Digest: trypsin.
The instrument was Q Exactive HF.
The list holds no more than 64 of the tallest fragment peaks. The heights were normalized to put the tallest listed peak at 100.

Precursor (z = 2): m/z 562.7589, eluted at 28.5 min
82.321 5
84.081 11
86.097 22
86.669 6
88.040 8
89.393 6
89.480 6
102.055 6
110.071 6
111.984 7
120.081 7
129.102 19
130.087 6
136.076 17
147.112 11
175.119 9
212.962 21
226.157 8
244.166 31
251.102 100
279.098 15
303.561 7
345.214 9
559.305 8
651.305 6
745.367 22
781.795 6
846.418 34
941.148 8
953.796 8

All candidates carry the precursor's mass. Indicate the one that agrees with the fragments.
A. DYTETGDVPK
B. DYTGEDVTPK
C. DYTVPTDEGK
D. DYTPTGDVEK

B
Matched b and y ions by option: 5 for A, 7 for B, 4 for C and 4 for D.

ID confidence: almost certain
Interpreted peaks:
Imm-K-17	84.081
a1	88.040
Imm-E	102.055
y1-18	129.102
y1-17	130.087
Imm-Y	136.076
y1	147.112
y2-18	226.157
y2	244.166
a2	251.102
b2	279.098
y3	345.214
y5	559.305
y7	745.367
y8	846.418